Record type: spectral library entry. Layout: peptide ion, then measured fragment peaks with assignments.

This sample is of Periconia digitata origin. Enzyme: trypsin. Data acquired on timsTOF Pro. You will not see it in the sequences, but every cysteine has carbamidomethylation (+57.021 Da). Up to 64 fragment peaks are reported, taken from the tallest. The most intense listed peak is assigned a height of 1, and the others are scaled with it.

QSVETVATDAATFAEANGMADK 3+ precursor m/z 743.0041
2192.982 Th / 0.268
1450.758 Th / 0.167
1392.667 Th / 0.203 <b14+>
1225.553 Th / 0.066 <y12+>
1185.588 Th / 0.060
1182.580 Th / 0.446
1175.555 Th / 0.069
1169.558 Th / 0.157
1156.538 Th / 0.551 <b12-H2O+>
1154.505 Th / 0.212 <y11+>
1073.506 Th / 0.109 <b11+>
1053.461 Th / 0.267 <y10+>
1002.467 Th / 0.133 <b10+>
932.440 Th / 0.192
931.426 Th / 0.059 <b9+>
906.390 Th / 1.000 <y9+>
897.411 Th / 0.110
835.356 Th / 0.559 <y8+>
822.380 Th / 0.080
817.364 Th / 0.147 <y8-H2O+>
816.384 Th / 0.077
799.361 Th / 0.093 <b8-NH3+>
783.301 Th / 0.066
755.352 Th / 0.062
731.341 Th / 0.312
715.348 Th / 0.059 <b7+>
706.307 Th / 0.232 <y7+>
688.309 Th / 0.078 <y7-H2O+>
653.323 Th / 0.065
648.790 Th / 0.076 <y13++>
644.325 Th / 0.216 <b6+>
640.291 Th / 0.086 <y13-NH3++>
635.272 Th / 0.129 <y6+>
630.310 Th / 0.060
626.310 Th / 0.395 <b6-H2O+>
618.255 Th / 0.167 <y6-NH3+>
616.324 Th / 0.069 <a6+>
609.297 Th / 0.076
604.796 Th / 0.076
600.294 Th / 0.174
598.280 Th / 0.092
577.749 Th / 0.079 <y11++>
574.161 Th / 0.083
564.778 Th / 0.083
555.767 Th / 0.068
546.249 Th / 0.061
537.263 Th / 0.130
531.236 Th / 0.116
528.222 Th / 0.169 <b5-NH3+>
527.733 Th / 0.083
512.221 Th / 0.128
501.738 Th / 0.139
499.257 Th / 0.070
496.283 Th / 0.085
466.212 Th / 0.134
464.211 Th / 0.070 <y4+>
417.217 Th / 0.061
413.189 Th / 0.069
400.204 Th / 0.104
392.154 Th / 0.069
387.185 Th / 0.104 <internal-VATD>
333.186 Th / 0.085
281.116 Th / 0.060
229.119 Th / 0.084
Certainty: 0.99

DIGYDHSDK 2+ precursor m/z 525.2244
1051.448 Th / 0.133
1049.442 Th / 0.181 <p+>
1046.456 Th / 0.021
944.460 Th / 0.018
935.419 Th / 0.024
934.426 Th / 0.012 <y8+>
916.414 Th / 0.017 <y8-H2O+>
903.353 Th / 0.031 <b8+>
889.422 Th / 0.015
886.305 Th / 0.014
876.245 Th / 0.016
869.296 Th / 0.011
850.360 Th / 0.036
822.954 Th / 0.015
821.339 Th / 1.000 <y7+>
813.307 Th / 0.011
811.351 Th / 0.014
803.329 Th / 0.094 <y7-H2O+>
788.421 Th / 0.015
774.329 Th / 0.022
766.319 Th / 0.066
764.310 Th / 0.071 <y6+>
746.334 Th / 0.016
744.366 Th / 0.014
725.288 Th / 0.019
704.335 Th / 0.041
703.329 Th / 0.013
701.289 Th / 0.014 <b6+>
694.179 Th / 0.013
691.235 Th / 0.014
679.300 Th / 0.011
675.230 Th / 0.018
631.340 Th / 0.016
603.275 Th / 0.025
601.249 Th / 0.122 <y5+>
585.342 Th / 0.022
555.120 Th / 0.016
546.301 Th / 0.012
542.197 Th / 0.015
535.393 Th / 0.015
532.207 Th / 0.023
528.763 Th / 0.010
511.182 Th / 0.014
490.239 Th / 0.012
486.225 Th / 0.034 <y4+>
473.172 Th / 0.019 <internal-GYDH>
471.263 Th / 0.011
470.243 Th / 0.019
467.712 Th / 0.021 <y8++>
457.700 Th / 0.022
452.742 Th / 0.032
446.230 Th / 0.011
445.175 Th / 0.022
411.170 Th / 0.037 <y7++>
405.217 Th / 0.010
402.174 Th / 0.012 <y7-H2O++>
350.192 Th / 0.016
349.110 Th / 0.013
309.197 Th / 0.011
299.176 Th / 0.014
279.096 Th / 0.013 <internal-YD>
Certainty: 0.99

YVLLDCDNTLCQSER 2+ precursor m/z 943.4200
1886.833 Th / 1.000
1869.815 Th / 0.119
1624.699 Th / 0.095
1606.687 Th / 0.012 <y13-NH3+>
1512.644 Th / 0.030
1511.641 Th / 0.028
1510.622 Th / 0.019 <y12+>
1398.541 Th / 0.041
1397.541 Th / 0.012 <y11+>
1283.508 Th / 0.023
1208.544 Th / 0.011
1124.484 Th / 0.017
1122.482 Th / 0.014 <y9+>
1094.471 Th / 0.012 <b9+>
1007.450 Th / 0.019 <y8+>
895.411 Th / 0.012
893.404 Th / 0.015 <y7+>
880.390 Th / 0.015
813.356 Th / 0.053
793.367 Th / 0.022
679.276 Th / 0.055 <y5+>
604.332 Th / 0.020 <b5+>
519.249 Th / 0.028 <y4+>
489.304 Th / 0.016 <b4+>
391.191 Th / 0.018 <y3+>
376.218 Th / 0.031 <b3+>
Certainty: 0.99